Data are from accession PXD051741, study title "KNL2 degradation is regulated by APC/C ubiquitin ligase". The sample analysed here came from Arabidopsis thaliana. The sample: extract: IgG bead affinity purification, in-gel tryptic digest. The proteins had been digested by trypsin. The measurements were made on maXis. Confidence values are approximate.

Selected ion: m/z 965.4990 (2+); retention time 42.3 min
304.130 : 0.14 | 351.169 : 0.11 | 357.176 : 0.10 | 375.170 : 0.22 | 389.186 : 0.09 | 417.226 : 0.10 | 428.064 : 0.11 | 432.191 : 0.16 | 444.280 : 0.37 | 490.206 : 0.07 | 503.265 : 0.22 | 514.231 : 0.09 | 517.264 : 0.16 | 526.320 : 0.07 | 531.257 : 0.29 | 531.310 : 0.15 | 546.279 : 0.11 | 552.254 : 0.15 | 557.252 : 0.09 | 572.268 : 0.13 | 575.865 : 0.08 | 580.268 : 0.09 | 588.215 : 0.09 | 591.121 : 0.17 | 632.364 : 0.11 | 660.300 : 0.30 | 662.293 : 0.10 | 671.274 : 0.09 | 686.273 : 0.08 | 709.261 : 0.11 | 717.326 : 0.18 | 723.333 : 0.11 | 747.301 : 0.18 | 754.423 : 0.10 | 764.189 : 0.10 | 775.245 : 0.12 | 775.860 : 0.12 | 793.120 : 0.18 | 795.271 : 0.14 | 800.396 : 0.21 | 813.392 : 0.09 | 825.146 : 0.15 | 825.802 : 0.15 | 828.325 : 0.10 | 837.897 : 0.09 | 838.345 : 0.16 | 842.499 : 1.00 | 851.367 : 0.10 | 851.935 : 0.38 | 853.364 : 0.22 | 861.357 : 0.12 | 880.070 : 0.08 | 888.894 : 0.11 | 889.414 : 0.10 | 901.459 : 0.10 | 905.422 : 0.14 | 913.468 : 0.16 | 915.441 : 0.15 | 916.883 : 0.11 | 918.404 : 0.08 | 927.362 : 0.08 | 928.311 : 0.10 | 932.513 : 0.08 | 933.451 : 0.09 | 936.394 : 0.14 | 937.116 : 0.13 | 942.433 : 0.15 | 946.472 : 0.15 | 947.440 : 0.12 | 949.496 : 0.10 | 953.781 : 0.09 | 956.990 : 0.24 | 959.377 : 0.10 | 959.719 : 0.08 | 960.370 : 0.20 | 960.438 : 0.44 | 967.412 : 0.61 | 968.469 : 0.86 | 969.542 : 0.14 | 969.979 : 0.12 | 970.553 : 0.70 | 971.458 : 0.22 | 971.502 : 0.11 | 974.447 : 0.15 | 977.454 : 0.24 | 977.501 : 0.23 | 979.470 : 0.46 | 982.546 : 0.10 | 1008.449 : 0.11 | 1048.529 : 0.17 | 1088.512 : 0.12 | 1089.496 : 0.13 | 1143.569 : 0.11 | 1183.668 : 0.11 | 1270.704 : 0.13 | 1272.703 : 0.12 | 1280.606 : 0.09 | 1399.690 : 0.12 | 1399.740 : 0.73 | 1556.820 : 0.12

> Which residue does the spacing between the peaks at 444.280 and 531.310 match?
The difference is 87.030, which corresponds to serine (S), residue mass 87.032.

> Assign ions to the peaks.
444.280: y4; 531.310: y5; 632.364: y6; 842.499: y8; 970.553: y9; 1183.668: y11; 1270.704: y12; 1399.740: y13; 851.935: y16++; 375.170: b3; 432.191: b4; 531.257: b5; 660.300: b6; 960.438: b9; 1088.512: b10; 1399.690: b13; 514.231: b5-NH3; 942.433: b9-H2O; 503.265: a5; 956.990: precursor-NH3++; 304.130: M[Oxidation]GV internal

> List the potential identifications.
NIM[Oxidation]GVESNVQPLTSPLSK (99%)